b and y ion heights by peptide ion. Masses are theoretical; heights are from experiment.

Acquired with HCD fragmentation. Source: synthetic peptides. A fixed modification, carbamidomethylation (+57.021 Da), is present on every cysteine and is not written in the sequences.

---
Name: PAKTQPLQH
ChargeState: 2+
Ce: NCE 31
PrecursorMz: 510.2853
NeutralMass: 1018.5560
masses: [156.077, 169.097, 284.135, 297.192, 397.219, 398.240, 426.240, 432.751, 461.759, 494.272, 526.298, 622.331, 723.378, 736.435, 851.473, 864.494, 922.510]
heights: [1000, 90, 50, 100, 20, 30, 130, 10, 70, 260, 80, 50, 130, 30, 90, 70, 60]
ann: ["y1", "b2", "y2", "b3", "y3", "b4", "y7++", "b8++", "y8++", "y4", "b5", "y5", "y6", "b7", "y7", "b8", "y8"]

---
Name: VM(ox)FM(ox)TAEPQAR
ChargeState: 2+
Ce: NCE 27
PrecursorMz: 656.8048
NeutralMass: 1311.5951
masses: [175.119, 246.156, 247.111, 374.215, 394.180, 460.219, 471.267, 533.753, 541.215, 600.310, 607.271, 642.263, 671.347, 713.300, 772.395, 842.342, 919.430, 1066.499]
heights: [70, 50, 640, 20, 230, 50, 870, 280, 100, 330, 190, 30, 390, 50, 690, 80, 340, 1000]
ann: ["y1", "y2", "b2", "y3", "b3", "y8++", "y4", "y9++", "b4", "y5", "y10++", "b5", "y6", "b6", "y7", "b7", "y8", "y9"]

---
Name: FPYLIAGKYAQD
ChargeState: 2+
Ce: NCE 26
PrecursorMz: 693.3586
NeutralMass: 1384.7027
masses: [134.045, 245.128, 262.103, 333.140, 408.192, 496.204, 521.276, 562.811, 619.824, 624.299, 626.840, 634.360, 681.320, 705.397, 752.357, 762.419, 865.441, 890.513, 978.525, 1053.577, 1124.614, 1141.589, 1238.642]
heights: [20, 330, 150, 50, 430, 60, 480, 30, 440, 70, 170, 350, 600, 230, 1000, 40, 840, 60, 400, 70, 180, 370, 40]
ann: ["y1", "b2", "y2", "y3", "b3", "y4", "b4", "b10++", "y11++", "y5", "b11++", "b5", "y6", "b6", "y7", "b7", "y8", "b8", "y9", "b9", "b10", "y10", "y11"]

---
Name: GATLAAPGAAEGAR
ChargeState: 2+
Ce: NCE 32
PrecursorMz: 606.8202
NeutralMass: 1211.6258
masses: [175.119, 230.114, 303.178, 343.198, 364.688, 400.206, 414.235, 432.220, 485.272, 503.257, 574.294, 631.316, 728.369, 799.406, 870.443, 983.527]
heights: [20, 130, 50, 40, 80, 30, 70, 10, 30, 20, 10, 50, 1000, 370, 330, 40]
ann: ["y1", "b3", "y3", "b4", "y8++", "y9++", "b5", "y4", "b6", "y5", "y6", "y7", "y8", "y9", "y10", "y11"]

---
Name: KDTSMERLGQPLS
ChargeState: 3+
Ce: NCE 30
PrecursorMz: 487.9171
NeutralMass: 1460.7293
masses: [106.050, 316.187, 509.753, 573.782, 622.309, 678.851]
heights: [70, 20, 40, 1000, 80, 60]
ann: ["y1", "y3", "b9++", "b10++", "b11++", "b12++"]